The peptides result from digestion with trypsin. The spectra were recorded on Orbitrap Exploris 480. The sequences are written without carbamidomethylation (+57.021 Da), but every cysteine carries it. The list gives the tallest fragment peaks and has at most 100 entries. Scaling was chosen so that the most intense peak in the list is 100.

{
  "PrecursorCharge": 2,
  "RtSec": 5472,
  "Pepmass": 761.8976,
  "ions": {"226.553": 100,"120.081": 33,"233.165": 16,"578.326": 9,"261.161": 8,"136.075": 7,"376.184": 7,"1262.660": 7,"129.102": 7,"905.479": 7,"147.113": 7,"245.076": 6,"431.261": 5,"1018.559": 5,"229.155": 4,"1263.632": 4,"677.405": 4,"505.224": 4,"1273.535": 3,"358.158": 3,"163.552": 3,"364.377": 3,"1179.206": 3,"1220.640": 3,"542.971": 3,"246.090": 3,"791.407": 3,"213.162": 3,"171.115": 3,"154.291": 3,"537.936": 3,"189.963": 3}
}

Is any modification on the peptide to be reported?
No, nothing to report.

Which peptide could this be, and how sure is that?
FLDEINNVFANVK - firm

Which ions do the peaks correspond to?
  120.081 immonium F
  233.165 a_2
  578.326 y_5
  261.161 b_2
  376.184 b_3
  1262.660 y_11
  129.102 y_1-H2O
  905.479 y_8
  147.113 y_1
  245.076 internal DE
  431.261 y_4
  1018.559 y_9
  229.155 y_2-NH3
  677.405 y_6
  505.224 b_4
  358.158 internal LDE

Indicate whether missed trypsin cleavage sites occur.
Zero missed sites.

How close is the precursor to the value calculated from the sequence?
From the calculated m/z, 761.8986, an error of -1.4 ppm follows.